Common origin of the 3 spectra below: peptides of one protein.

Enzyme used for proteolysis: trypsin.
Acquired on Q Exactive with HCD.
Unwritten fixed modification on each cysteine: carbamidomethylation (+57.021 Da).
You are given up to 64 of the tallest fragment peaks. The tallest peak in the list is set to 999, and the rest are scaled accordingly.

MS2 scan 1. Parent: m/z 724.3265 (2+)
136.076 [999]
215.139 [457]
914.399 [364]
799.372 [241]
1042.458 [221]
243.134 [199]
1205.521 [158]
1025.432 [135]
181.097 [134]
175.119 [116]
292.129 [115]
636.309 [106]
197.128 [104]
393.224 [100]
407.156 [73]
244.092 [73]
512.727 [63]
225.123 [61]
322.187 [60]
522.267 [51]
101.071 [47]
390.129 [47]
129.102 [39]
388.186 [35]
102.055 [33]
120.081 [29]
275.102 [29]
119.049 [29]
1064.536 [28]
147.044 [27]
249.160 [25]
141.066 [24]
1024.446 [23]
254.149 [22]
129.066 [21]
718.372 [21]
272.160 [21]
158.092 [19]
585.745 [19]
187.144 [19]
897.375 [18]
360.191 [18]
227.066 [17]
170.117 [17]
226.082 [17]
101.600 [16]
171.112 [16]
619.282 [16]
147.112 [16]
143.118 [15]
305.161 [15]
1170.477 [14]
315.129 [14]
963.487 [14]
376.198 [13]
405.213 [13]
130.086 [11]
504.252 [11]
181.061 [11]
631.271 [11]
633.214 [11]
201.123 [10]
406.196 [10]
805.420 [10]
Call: ELYQDYNEAFR - 99%
Peak annotations: y1 (175.119); y2 (322.187); y3 (393.224); y4 (522.267); y5 (636.309); y6 (799.372); y7 (914.399); y8 (1042.458); y9 (1205.521); b2 (243.134); b3 (406.196); y1-NH3 (158.092); y2-NH3 (305.161); y3-NH3 (376.198); y4-H2O (504.252); y5-NH3 (619.282); y7-NH3 (897.375); y8-H2O (1024.446); y8-NH3 (1025.432); y8-H2O++ (512.727); b2-H2O (225.123); b3-H2O (388.186); b5-H2O (631.271); a1 (102.055); a2 (215.139); internal QD (244.092); internal YQ (292.129); internal NEA (315.129); internal LYQ (405.213); internal YQD (407.156); Imm-Q (101.071); Imm-F (120.081); Imm-Y (136.076)

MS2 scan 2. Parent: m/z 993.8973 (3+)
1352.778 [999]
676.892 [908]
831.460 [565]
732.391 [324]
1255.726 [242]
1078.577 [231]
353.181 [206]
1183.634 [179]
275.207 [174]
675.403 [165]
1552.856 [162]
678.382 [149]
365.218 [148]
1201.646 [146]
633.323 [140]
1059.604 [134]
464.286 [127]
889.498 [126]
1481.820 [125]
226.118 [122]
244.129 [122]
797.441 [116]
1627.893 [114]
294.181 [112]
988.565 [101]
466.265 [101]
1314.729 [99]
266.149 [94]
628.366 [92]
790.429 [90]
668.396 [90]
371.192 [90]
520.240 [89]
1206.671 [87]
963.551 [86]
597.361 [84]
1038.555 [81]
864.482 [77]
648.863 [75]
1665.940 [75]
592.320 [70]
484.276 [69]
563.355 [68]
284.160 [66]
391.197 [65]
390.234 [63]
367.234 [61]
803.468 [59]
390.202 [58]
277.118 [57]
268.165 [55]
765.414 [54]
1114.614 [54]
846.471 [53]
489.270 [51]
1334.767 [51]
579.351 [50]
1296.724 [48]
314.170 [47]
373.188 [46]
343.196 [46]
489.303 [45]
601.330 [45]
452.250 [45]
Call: DKFEIVVPSVSILAEPPVAVVDSVVDKK - 99%
Peak annotations: y2 (275.207); y3 (390.234); y4 (489.303); y6 (675.403); y7 (790.429); y8 (889.498); y9 (988.565); y10 (1059.604); y12 (1255.726); y12++ (628.366); y13 (1352.778); y13++ (676.892); y14 (1481.820); y15 (1552.856); y16 (1665.940); b2 (244.129); b3 (391.197); b4 (520.240); b5 (633.323); b6 (732.391); b7 (831.460); b10 (1114.614); b11 (1201.646); b11++ (601.330); b12 (1314.729); b15 (1627.893); y13-H2O (1334.767); b2-H2O (226.118); b3-H2O (373.188); b11-H2O (1183.634); b11-H2O++ (592.320); b12-H2O (1296.724); b12-H2O++ (648.863); a7 (803.468); internal VPS-H2O (266.149); internal PVA (268.165); internal FE (277.118); internal VPS (284.160); internal PPV (294.181); internal LAE (314.170); internal VDK (343.196); internal PPVA (365.218); internal PVAV (367.234); internal PSVS (371.192); internal FEI (390.202); internal PPVAV (464.286); internal PSVSI (484.276); internal FEIV (489.270); internal PPVAVV (563.355); internal PSVSIL (597.361)

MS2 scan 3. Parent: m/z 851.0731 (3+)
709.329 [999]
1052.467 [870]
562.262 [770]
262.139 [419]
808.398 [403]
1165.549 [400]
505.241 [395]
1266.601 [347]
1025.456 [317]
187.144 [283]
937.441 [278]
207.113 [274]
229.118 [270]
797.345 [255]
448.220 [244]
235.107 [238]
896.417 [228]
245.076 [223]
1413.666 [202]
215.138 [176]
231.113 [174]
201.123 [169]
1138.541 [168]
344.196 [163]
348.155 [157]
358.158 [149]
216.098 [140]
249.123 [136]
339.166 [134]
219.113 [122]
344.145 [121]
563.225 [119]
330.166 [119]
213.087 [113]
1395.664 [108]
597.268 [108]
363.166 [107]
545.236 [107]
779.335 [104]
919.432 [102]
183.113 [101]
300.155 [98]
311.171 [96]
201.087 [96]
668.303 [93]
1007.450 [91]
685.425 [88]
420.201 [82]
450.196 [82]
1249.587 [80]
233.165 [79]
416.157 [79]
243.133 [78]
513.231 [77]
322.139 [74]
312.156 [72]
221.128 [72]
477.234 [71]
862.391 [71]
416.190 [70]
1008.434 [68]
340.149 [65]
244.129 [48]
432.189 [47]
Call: YASQFAEVELFTIDEVFGGWDK - 99%
Peak annotations: y2 (262.139); y3 (448.220); y4 (505.241); y5 (562.262); y6 (709.329); y7 (808.398); y8 (937.441); y9 (1052.467); y10 (1165.549); y11 (1266.601); y12 (1413.666); b2 (235.107); b3 (322.139); b4 (450.196); b5 (597.268); b6 (668.303); b7 (797.345); b8 (896.417); b9 (1025.456); b10 (1138.541); y2-H2O (244.129); y3-NH3++ (216.098); y5-NH3 (545.236); y8-H2O (919.432); y12-H2O (1395.664); b4-H2O (432.189); b7-H2O (779.335); b9-H2O (1007.450); b9-NH3 (1008.434); a2 (207.113); internal TI-CO (187.144); internal AE (201.087); internal EV-CO (201.123); internal TI (215.138); internal FA (219.113); internal FT-CO (221.128); internal EV (229.118); internal FT-H2O (231.113); internal EL (243.133); internal DE (245.076); internal FT (249.123); internal AEV (300.155); internal TID-H2O (312.156); internal TID (330.166); internal EVE-H2O (340.149); internal DEV (344.145); internal FAE (348.155); internal EVE (358.158); internal SQF (363.166); internal GGWD (416.157); internal FTID (477.234)

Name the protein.
Sulfate ABC transporter, periplasmic sulfate-binding protein (Cthe_2531, A3DIF4, Acetivibrio thermocellus).

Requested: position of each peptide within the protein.
ELYQDYNEAFR (59-69), DKFEIVVPSVSILAEPPVAVVDSVVDKK (251-278), YASQFAEVELFTIDEVFGGWDK (316-337).

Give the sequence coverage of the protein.
The sequence coverage is 61 of 356 residues, equal to 17%.